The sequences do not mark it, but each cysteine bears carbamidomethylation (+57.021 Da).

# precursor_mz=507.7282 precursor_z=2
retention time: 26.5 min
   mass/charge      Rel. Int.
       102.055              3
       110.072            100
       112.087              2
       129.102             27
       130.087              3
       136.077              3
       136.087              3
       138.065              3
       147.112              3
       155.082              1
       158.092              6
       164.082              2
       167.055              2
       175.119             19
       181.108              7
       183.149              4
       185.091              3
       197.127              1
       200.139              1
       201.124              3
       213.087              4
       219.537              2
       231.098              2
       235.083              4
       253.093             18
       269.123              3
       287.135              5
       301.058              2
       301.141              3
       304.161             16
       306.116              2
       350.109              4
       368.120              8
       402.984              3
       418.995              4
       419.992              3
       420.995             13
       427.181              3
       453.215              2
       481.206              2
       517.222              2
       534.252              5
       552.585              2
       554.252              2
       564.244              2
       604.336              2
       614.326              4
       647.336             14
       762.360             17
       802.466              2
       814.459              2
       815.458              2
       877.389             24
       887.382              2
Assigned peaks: y1 175.12 | y2 304.16 | y4 534.25 | y5 647.34 | y6 762.36 | y7 877.39 | b2 253.09 | b3 368.12 | b4 481.21 | y1-NH3 158.09 | y2-NH3 287.14 | y4-NH3 517.22 | b2-H2O 235.08 | b3-H2O 350.11 | b5-H2O 564.24 | TE-H2O internal 213.09 | TE internal 231.10 | immonium E 102.06 | immonium H 110.07 | immonium R-NH3 112.09
Interpretation: HDDITEER
How sure: 0.99
Next best: nothing close
Molecular formula: C40H63N13O18; Mass error: +0.4 ppm; Matched intensity: 67%; Backbone bonds with an ion: 6 of 7; Peptide ends: one end was not made by the enzyme; Residues whose order the peaks leave open: T5-E6

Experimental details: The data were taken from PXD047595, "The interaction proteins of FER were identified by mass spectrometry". Derived from Arabidopsis thaliana. The protein sample was treated with trypsin for digestion. Data were collected with HCD fragmentation on Q Exactive Plus.